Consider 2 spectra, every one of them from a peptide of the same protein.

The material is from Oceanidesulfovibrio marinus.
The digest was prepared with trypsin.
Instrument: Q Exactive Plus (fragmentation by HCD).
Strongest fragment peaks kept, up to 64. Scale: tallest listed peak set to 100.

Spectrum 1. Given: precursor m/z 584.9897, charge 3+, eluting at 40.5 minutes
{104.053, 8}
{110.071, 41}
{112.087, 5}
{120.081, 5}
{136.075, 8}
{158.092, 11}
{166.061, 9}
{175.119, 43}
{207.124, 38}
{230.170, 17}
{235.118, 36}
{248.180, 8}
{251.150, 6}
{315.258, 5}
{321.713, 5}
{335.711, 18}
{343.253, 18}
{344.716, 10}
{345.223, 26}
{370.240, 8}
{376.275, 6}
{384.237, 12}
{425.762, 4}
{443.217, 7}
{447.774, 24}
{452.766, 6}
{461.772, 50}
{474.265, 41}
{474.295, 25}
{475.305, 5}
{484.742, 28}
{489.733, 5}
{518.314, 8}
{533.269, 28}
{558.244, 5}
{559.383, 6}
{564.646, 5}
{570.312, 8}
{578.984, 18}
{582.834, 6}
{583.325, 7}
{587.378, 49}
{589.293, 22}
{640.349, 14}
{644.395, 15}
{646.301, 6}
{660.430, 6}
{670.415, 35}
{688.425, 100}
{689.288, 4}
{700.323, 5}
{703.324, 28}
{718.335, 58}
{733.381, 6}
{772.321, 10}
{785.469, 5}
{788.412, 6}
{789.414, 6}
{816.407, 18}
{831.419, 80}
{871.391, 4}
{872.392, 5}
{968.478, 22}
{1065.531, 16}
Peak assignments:
175.119: y1
345.223: y3
474.265: y4
589.293: y5
718.335: y6
831.419: y7
968.478: y8
484.742: y8²⁺
1065.531: y9
533.269: y9²⁺
343.253: b1
474.295: b2
587.378: b3
688.425: b4
461.772: b6²⁺
518.314: b7²⁺
582.834: b8²⁺
640.349: b9²⁺
733.381: b11²⁺
158.092: y1-NH3
700.323: y6-H2O
670.415: b4-H2O
452.766: b6-H2O²⁺
315.258: a1
559.383: a3
660.430: a4
578.984: parent-H2O³⁺
207.124: internal PH-CO
235.118: internal PH
251.150: internal HL
104.053: imm M
110.071: imm H
112.087: imm R-NH3
230.170: intact tag
Rank 1: [+229.1629]-LMLTPHLEDEGLR, 0.99
Probably co-isolated: [+229.1629]-DWDGIVMM[+15.9949]DMHR (3+), giving y3 443.217, y4 558.244, b3 646.301, b4 703.324, b5 816.407

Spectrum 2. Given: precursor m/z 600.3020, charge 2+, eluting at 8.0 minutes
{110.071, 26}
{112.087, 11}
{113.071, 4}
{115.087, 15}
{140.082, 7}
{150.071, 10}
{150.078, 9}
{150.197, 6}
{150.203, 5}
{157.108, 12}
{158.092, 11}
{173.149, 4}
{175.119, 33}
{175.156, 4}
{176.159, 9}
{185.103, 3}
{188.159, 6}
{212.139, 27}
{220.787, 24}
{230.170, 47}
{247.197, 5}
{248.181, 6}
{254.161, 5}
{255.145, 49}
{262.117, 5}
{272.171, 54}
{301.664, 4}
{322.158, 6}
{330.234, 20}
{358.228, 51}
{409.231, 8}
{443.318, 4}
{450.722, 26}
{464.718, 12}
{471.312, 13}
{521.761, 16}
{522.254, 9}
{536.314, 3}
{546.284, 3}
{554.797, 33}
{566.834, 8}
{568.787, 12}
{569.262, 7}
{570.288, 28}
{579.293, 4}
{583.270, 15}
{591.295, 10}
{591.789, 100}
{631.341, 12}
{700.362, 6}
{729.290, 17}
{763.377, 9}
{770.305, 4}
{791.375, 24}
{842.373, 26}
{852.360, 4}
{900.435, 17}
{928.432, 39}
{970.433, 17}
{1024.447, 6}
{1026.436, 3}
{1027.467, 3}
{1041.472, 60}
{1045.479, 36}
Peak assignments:
175.119: y1
272.171: y2
409.231: y3
569.262: y4
729.290: y5
842.373: y6
358.228: b1
471.312: b2
631.341: b3
791.375: b4
928.432: b5
464.718: b5²⁺
157.108: y1-H2O
158.092: y1-NH3
254.161: y2-H2O
255.145: y2-NH3
330.234: a1
443.318: a2
763.377: a4
900.435: a5
591.295: parent-H2O²⁺
591.789: parent-NH3²⁺
110.071: imm H
112.087: imm R-NH3
230.170: intact tag
Rank 1: [+229.1629]-QIC[+57.0215]C[+57.0215]HPR, 0.99

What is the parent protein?
ATP-dependent helicase (DQK91_13335, A0A6P1ZEV6).

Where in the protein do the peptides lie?
LMLTPHLEDEGLR (248-260), QICCHPR (881-887).

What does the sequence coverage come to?
20 of 1069 residues; coverage 2%.